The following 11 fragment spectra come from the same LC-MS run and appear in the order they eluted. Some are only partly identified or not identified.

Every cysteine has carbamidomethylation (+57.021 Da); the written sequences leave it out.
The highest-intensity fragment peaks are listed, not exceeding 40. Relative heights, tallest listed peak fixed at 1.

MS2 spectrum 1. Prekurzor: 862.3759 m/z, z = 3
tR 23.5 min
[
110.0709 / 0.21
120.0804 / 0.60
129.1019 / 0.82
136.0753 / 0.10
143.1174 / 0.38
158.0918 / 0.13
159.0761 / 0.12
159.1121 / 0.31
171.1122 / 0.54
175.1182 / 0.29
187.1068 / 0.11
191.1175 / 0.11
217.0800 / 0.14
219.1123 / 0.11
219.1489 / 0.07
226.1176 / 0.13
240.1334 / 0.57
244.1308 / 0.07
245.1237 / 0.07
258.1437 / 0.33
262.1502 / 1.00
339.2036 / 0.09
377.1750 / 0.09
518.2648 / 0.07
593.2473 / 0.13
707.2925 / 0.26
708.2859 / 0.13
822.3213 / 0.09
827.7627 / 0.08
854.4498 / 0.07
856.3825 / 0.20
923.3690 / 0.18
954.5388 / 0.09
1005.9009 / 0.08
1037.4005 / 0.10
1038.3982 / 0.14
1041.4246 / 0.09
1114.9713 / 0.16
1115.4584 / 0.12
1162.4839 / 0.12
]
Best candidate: VASVFANADKGDDEKN[+0.9840]TDNSEDSR
Estimated probability: 80%
Runners-up: VASVFAN[+0.9840]ADKGDDEKNTDNSEDSR [15%]
Matched peaks (best match):
y2	262.15
F immonium	120.08
b3-18	240.13
b2	171.11
a2	143.12
b3	258.14
internal SV-28	159.11
y1	175.12
y6	707.29
prec-18^3	856.38
y8	923.37
y20^2	1114.97
internal N[+0.9840]T	217.08
y9	1038.40
y1-17	158.09
y5	593.25
internal AS	159.08
b22^2	1162.48
internal FA-28	191.12
internal FA	219.11
internal SV	187.11
y19^2	1041.42
b4-18	339.20
y3	377.18
y7	822.32
y18^2	1005.90
y2-17	245.12

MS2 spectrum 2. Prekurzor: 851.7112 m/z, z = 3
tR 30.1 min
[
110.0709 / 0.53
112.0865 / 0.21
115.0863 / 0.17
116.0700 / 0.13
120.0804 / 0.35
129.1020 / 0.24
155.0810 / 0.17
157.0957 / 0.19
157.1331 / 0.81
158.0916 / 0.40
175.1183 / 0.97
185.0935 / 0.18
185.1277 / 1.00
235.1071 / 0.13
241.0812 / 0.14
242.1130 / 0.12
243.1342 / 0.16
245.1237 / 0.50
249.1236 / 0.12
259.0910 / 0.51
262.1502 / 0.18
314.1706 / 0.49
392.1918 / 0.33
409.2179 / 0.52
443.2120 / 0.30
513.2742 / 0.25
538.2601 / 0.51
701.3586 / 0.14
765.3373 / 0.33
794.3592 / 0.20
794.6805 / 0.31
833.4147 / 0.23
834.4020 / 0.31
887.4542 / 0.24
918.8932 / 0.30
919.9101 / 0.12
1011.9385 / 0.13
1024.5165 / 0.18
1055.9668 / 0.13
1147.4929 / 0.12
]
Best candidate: ATSPSSSVSGD[-18.0106]FDDGHHSVSTPGPSR
Estimated probability: 10%
Runners-up: ATSPSSSVSGDFD[-18.0106]DGHHSVSTPGPSR [10%]; ATSPSSSVSGDFDD[-18.0106]GHHSVSTPGPSR [10%]; ATSPSSSVS[-18.0106]GDFDDGHHSVSTPGPSR [5%]
Matched peaks (best match):
y1	175.12
H immonium	110.07
y2-17	245.12
y1-17	158.09
F immonium	120.08
y23^3	765.34
y18^2	918.89
y5	513.27
y9	887.45
R-17 immonium	112.09
y2	262.15
y10	1024.52
b2-18	155.08
y7	701.36
y20^2	1011.94
b3-18	242.11
y23^2	1147.49

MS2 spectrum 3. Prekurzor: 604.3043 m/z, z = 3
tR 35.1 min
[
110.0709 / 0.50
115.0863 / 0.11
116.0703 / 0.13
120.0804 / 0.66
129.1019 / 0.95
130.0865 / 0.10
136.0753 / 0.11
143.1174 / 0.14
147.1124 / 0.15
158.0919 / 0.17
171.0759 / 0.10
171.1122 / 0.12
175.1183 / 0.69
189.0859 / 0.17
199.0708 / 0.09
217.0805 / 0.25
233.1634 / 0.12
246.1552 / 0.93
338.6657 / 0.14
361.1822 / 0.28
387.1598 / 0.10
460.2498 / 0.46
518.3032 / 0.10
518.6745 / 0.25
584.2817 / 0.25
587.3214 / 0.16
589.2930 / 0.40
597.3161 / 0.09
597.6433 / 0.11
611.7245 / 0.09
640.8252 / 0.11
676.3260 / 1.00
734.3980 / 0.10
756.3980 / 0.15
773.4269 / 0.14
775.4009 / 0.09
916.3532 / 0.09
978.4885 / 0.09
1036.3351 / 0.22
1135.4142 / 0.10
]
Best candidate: no peptide assigned

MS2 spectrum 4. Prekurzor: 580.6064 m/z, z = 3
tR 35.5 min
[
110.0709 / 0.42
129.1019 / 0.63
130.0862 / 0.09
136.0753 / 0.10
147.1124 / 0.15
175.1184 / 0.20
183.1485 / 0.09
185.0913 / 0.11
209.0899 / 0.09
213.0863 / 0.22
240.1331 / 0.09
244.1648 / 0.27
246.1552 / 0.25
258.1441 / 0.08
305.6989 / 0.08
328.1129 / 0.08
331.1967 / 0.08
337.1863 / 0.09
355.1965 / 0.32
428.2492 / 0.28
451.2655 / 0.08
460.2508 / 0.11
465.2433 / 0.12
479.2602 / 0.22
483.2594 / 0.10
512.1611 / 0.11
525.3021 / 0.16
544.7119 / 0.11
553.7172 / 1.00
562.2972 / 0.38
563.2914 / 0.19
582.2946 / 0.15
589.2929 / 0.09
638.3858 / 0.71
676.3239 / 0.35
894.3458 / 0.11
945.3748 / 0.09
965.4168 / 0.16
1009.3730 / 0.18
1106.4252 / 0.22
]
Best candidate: KIPD[-18.0106]PDSDDVSEVDAR
Estimated probability: 10%
Runners-up: KIPDPD[-18.0106]SDDVSEVDAR [10%]; KIPDPDSD[-18.0106]DVSEVDAR [5%]; KIPDPDSDD[-18.0106]VSEVDAR [5%]
Matched peaks (best match):
y6	676.32
y2	246.16
y1	175.12
b9	965.42
y4	460.25
y5	589.29

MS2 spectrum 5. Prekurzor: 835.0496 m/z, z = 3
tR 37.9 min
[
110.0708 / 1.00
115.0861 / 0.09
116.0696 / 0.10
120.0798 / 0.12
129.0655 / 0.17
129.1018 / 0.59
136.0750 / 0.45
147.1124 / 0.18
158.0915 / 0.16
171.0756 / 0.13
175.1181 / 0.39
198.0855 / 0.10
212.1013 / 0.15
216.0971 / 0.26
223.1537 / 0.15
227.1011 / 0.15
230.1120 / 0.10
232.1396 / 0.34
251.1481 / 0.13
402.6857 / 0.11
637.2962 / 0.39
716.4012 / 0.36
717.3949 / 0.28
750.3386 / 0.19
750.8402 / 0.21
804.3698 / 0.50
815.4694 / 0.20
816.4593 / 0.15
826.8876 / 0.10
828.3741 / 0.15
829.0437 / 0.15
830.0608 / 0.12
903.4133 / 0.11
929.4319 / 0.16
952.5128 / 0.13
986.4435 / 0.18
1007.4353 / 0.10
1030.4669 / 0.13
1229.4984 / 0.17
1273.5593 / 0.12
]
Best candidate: GATNTSNGDTKEN[+0.9840]EMHVGSLLNGR
Estimated probability: 60%
Runners-up: GATNTSN[+0.9840]GDTKENEMHVGSLLNGR [15%]
Matched peaks (best match):
H immonium	110.07
y1	175.12
y7	716.40
y2	232.14
y8	815.47
b2	129.07
y17^2	929.43
y1-17	158.09
prec-18^3	829.04
b3-18	212.10
b3	230.11

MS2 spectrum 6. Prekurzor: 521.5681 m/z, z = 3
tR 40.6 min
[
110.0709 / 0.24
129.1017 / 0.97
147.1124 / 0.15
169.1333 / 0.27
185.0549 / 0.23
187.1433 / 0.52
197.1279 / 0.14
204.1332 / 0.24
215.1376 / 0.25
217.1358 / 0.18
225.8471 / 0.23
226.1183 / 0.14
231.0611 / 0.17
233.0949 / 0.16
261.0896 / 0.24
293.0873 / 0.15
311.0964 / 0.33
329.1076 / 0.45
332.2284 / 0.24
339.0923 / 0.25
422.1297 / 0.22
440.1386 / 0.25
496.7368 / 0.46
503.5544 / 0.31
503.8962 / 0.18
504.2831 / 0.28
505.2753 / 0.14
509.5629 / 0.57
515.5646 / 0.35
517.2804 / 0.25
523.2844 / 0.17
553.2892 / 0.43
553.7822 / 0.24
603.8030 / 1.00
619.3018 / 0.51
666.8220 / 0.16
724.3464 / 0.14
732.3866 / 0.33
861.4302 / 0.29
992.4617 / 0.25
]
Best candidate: DDGS[-18.0106]TLMEIDGDKGK
Estimated probability: 85%
Runners-up: none
Mods: dehydration on S4 | Theoretical neutral mass: 1561.6930 Da | Matched intensity: 64% | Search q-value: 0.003
Matched peaks:
y11^2	603.80
y1-18	129.10
internal TL-28	187.14
y6	619.30
y9^2	496.74
y10^2	553.29
prec-18^3	515.56
y7	732.39
y8	861.43
y5	504.28
y9	992.46
internal TL	215.14
b4-18	339.09
b5-18	440.14
y2	204.13
y3	332.23
internal ME	261.09
b2	231.06
y13^2	666.82
internal ME-28	233.09
y1	147.11
internal TL-18	197.13
y14^2	724.35

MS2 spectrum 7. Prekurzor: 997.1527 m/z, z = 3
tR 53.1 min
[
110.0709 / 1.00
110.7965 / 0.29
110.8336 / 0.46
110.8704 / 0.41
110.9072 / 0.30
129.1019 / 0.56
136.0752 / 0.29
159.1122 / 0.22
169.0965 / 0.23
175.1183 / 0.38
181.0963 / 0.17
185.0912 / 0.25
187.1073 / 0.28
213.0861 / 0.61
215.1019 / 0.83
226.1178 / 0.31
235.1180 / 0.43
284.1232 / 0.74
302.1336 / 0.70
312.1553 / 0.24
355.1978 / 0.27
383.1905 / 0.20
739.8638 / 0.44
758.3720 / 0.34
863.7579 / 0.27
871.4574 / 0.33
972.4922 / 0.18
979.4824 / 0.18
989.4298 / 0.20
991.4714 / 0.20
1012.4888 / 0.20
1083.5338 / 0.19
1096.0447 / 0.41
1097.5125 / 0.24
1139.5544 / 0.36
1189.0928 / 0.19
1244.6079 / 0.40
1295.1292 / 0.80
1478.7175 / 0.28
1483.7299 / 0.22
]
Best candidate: unidentified

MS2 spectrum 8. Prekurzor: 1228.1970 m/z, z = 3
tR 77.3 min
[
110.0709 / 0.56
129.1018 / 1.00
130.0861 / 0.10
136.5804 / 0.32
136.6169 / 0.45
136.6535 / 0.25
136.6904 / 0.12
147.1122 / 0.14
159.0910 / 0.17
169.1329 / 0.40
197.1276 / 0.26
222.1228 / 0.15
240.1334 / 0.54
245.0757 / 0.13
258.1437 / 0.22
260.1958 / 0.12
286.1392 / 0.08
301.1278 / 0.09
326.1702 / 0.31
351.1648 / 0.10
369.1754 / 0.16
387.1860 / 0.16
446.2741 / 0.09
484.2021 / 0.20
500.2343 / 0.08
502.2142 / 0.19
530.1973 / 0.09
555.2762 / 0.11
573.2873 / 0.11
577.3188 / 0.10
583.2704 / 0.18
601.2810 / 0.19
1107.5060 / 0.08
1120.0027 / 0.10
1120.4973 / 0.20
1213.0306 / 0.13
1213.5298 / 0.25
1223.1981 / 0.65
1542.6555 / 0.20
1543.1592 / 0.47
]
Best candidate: EKEDVPVEMSNGEPGCHYFEQLHYN[+0.9840]DMWLK
Estimated probability: 80%
Runners-up: EKEDVPVEMSN[+0.9840]GEPGCHYFEQLHYNDMWLK [5%]
Matched peaks (best match):
y1-18	129.10
H immonium	110.07
b2-18	240.13
internal PVE	326.17
y19^2 isotope	1213.53
b2	258.14
b4-18	484.20
b5	601.28
b4	502.21
b5-18	583.27
W immonium	159.09
b3-18	369.18
b3	387.19
y1	147.11
y19^2	1213.03
y2	260.20
a5	573.29
y4	577.32
y1-17	130.09
y3	446.27

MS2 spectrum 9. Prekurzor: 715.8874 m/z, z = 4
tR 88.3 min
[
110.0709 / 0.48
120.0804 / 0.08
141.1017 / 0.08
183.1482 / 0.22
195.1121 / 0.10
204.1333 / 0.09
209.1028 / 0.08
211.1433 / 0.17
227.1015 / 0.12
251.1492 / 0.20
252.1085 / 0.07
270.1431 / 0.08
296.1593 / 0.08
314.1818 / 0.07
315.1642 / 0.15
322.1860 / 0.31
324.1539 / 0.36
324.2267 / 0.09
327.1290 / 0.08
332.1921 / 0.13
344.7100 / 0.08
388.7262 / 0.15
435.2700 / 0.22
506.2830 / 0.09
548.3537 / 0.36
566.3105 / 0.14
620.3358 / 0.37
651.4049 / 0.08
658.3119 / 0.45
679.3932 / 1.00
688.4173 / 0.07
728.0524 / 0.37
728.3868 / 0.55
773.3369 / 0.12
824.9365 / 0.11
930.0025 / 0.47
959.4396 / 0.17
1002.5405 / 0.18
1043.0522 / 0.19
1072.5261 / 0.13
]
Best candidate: none found

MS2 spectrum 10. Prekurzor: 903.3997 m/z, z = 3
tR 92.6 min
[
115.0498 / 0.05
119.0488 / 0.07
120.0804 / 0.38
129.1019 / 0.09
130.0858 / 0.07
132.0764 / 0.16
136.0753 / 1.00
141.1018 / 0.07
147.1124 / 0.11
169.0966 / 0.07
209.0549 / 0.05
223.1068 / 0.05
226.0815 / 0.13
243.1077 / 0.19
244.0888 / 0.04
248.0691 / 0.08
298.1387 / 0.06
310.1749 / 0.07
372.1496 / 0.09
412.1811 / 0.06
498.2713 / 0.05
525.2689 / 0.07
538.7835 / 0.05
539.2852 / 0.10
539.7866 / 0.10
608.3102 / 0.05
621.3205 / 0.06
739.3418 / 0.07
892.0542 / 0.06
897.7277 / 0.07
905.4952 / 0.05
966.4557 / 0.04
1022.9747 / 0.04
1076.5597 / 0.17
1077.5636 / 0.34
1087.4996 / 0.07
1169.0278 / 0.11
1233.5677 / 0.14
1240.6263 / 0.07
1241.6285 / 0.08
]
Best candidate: NQEYETLD[-18.0106]HLECDLNLMFENAK
Estimated probability: 10%
Runners-up: NQEYETLDHLECD[-18.0106]LNLMFENAK [10%]; NQEYET[-18.0106]LDHLECDLNLMFENAK [10%]
Matched peaks (best match):
Y immonium	136.08
F immonium	120.08
b2	243.11
b2-17	226.08
y19^2	1169.03
y1	147.11
y1-18	129.10
b3	372.15
prec-17^3	897.73
y1-17	130.09
y6	739.34
y18^2	1087.50
y5	608.31
y8	966.46
y17^2	1022.97

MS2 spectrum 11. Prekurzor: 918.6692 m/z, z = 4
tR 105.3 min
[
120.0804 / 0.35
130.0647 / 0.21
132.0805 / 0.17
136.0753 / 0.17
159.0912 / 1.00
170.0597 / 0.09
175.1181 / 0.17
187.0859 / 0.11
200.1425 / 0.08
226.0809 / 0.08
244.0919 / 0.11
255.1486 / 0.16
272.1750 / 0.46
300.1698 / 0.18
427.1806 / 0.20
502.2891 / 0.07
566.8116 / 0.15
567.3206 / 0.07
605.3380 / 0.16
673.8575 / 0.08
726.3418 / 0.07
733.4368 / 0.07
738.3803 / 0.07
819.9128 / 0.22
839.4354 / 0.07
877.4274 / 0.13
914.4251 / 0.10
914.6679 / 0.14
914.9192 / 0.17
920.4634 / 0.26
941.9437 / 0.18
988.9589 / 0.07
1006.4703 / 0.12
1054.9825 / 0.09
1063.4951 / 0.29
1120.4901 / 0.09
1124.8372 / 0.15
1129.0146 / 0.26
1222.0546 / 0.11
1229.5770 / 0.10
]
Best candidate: WILD[-18.0106]TDIFNEWMNEEDYEVDENRKPVSFR
Estimated probability: 30%
Runners-up: WILDTD[-18.0106]IFNEWMNEEDYEVDENRKPVSFR [30%]; WILDT[-18.0106]DIFNEWMNEEDYEVDENRKPVSFR [25%]
Matched peaks (best match):
W immonium	159.09
a2	272.18
F immonium	120.08
y17^2	1063.50
y18^2	1129.01
y13^2	819.91
internal LD[-18.0106]TD	427.18
y15^2	941.94
b2	300.17
y1	175.12
prec-17^4 2nd isotope	914.92
Y immonium	136.08
y5	605.34
y27^3	1124.84
y9^2	566.81
prec-17^4 isotope	914.67
y14^2	877.43
y16^2	1006.47
internal NE	244.09
y19^2	1222.05
b10	1229.58
prec-17^4	914.43
y17-17^2	1054.98
y18-17^2	1120.49
internal NE-18	226.08
y11^2	673.86
y6	733.44
b7	839.44
b6	726.34
y12^2	738.38
y8^2	502.29

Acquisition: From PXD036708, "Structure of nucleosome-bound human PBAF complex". Derived from Homo sapiens. Sample conditions: strain: Expi293F; material: purified recombinant PBAF complex bound to acetylated nucleosome; treatment: DSS cross-linking with ADP-BeF3. Digest: trypsin. Instrument and fragmentation method: Q Exactive, HCD.